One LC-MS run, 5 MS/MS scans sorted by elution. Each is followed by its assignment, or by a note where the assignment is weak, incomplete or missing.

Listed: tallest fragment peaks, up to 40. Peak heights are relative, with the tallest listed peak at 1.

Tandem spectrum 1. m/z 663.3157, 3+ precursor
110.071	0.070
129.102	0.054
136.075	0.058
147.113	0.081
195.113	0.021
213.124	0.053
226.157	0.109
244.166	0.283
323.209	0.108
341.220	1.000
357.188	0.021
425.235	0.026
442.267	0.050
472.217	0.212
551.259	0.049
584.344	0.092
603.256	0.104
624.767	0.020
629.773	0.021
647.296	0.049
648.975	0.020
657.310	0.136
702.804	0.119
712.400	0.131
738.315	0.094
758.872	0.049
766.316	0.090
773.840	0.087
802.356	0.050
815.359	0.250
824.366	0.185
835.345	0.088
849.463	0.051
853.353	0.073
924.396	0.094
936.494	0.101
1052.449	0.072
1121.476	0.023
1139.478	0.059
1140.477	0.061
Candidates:
1. RAEDMYSAQSHQAATPPK	0.99
Molecular formula: C83H130N26O29S
Intensity explained: 96%
Fragment assignments: 110.071 -> Imm-H | 129.102 -> y1-18 | 136.075 -> Imm-Y | 147.113 -> y1 | 195.113 -> int PP | 213.124 -> y4-17^2 | 226.157 -> y2-18 | 244.166 -> y2 | 323.209 -> y3-18 | 341.220 -> y3 | 357.188 -> b3 | 425.235 -> y8^2 | 442.267 -> y4 | 472.217 -> b4 | 584.344 -> y6 | 603.256 -> b5 | 629.773 -> b11-18^2 | 657.310 -> precursor-18^3 | 702.804 -> b12^2 | 712.400 -> y7 | 738.315 -> b13^2 | 758.872 -> y14^2 | 766.316 -> b6 | 773.840 -> b14^2 | 815.359 -> b15-18^2 | 824.366 -> b15^2 | 835.345 -> b7-18 | 849.463 -> y8 | 853.353 -> b7 | 924.396 -> b8 | 936.494 -> y9 | 1052.449 -> b9 | 1121.476 -> b10-18 | 1139.478 -> b10 | 1140.477 -> b10 13C

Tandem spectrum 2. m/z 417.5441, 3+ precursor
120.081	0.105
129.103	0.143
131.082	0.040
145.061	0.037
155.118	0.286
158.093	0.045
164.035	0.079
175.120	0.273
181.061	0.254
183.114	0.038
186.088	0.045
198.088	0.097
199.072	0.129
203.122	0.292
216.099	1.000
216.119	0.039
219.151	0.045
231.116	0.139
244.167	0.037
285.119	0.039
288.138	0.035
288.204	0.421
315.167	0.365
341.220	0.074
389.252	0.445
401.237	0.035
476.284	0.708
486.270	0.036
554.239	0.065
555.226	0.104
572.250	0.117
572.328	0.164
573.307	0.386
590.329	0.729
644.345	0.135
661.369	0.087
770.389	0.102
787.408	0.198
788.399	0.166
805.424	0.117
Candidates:
1. SQVMGSANSTLR	0.99
Molecular formula: C49H87N17O19S
Intensity explained: 78%
Fragment assignments: 145.061 -> int GS | 158.093 -> y1-17 | 175.120 -> y1 | 186.088 -> int AN | 198.088 -> b2-18 | 199.072 -> b2-17 | 203.122 -> int VM-28 | 216.099 -> b2 | 231.116 -> int VM | 288.138 -> int VMG | 288.204 -> y2 | 315.167 -> b3 | 389.252 -> y3 | 476.284 -> y4 | 572.250 -> b6-18 | 573.307 -> y5-17 | 590.329 -> y5 | 644.345 -> y6-17 | 661.369 -> y6 | 787.408 -> y8-18 | 788.399 -> y8-17 | 805.424 -> y8

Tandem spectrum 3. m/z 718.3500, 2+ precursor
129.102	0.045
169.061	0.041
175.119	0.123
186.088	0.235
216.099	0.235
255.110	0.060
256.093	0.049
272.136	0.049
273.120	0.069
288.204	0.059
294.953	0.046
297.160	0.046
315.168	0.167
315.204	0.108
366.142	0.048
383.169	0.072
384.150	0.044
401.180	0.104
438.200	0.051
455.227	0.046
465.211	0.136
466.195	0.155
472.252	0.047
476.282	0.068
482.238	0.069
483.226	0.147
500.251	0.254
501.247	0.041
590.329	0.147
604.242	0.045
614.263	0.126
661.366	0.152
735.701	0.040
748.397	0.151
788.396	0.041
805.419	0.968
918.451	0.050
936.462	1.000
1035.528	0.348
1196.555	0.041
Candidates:
1. ANSQVMGSANSTLR	0.99
Molecular formula: C56H98N20O22S
Intensity explained: 85%
Fragment assignments: 169.061 -> b2-17 | 175.119 -> y1 | 186.088 -> b2 | 216.099 -> int SQ | 255.110 -> b3-18 | 256.093 -> b3-17 | 273.120 -> b3 | 288.204 -> y2 | 297.160 -> int SQV-18 | 315.168 -> int SQV | 383.169 -> b4-18 | 384.150 -> b4-17 | 401.180 -> b4 | 472.252 -> a5 | 476.282 -> y4 | 482.238 -> b5-18 | 483.226 -> b5-17 | 500.251 -> b5 | 590.329 -> y5 | 614.263 -> b6-17 | 661.366 -> y6 | 748.397 -> y7 | 788.396 -> y8-17 | 805.419 -> y8 | 918.451 -> y9-18 | 936.462 -> y9 | 1035.528 -> y10

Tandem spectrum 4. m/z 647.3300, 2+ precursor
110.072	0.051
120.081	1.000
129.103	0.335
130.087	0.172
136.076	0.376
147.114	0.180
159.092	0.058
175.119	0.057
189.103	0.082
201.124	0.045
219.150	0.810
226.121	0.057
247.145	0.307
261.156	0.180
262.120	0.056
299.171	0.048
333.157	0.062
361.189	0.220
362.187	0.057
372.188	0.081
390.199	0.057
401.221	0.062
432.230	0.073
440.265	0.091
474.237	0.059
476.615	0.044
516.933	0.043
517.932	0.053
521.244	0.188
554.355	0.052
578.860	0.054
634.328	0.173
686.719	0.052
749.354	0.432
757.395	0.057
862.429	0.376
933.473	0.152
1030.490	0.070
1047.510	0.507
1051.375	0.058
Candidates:
1. VFNALDLMENK	0.99
Molecular formula: C57H92N14O18S
Intensity explained: 80%
Fragment assignments: 120.081 -> Imm-F | 129.103 -> y1-18 | 130.087 -> y1-17 | 147.114 -> y1 | 219.150 -> a2 | 247.145 -> b2 | 261.156 -> y2 | 262.120 -> int FN | 299.171 -> int NAL | 333.157 -> int FNA | 361.189 -> b3 | 372.188 -> y3-18 | 390.199 -> y3 | 432.230 -> b4 | 521.244 -> y4 | 634.328 -> y5 | 749.354 -> y6 | 862.429 -> y7 | 933.473 -> y8 | 1030.490 -> y9-17 | 1047.510 -> y9

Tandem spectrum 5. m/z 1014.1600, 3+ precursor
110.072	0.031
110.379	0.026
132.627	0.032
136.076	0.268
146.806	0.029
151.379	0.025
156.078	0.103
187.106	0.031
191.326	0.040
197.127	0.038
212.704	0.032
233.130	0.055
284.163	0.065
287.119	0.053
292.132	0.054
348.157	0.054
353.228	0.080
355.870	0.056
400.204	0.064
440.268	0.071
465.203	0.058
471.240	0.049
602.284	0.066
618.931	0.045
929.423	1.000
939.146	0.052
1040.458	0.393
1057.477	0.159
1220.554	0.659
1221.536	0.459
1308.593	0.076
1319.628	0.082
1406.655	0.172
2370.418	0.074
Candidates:
1. RPVSPYSGYN[Deamidated]GQLLTSVYQPTEMALMH	0.75
2. RPVSPYSGYNGQ[Deamidated]LLTSVYQPTEMALMH	0.10
3. RPVSPYSGYNGQLLTSVYQPTEMALMH picked at isotope +1	0.05
Fragment assignments, taking the likeliest candidate: 110.072 -> Imm-H | 136.076 -> Imm-Y | 156.078 -> y1 | 284.163 -> int PVS | 287.119 -> y2 | 292.132 -> int YQ | 348.157 -> int SPY | 353.228 -> b3 | 400.204 -> y3 | 440.268 -> b4 | 471.240 -> y4 | 602.284 -> y5 | 929.423 -> y8 | 1040.458 -> y9-17 | 1057.477 -> y9 | 1220.554 -> y10 | 1319.628 -> y11 | 1406.655 -> y12

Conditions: Sample species: Homo sapiens. How were the ions fragmented? By HCD.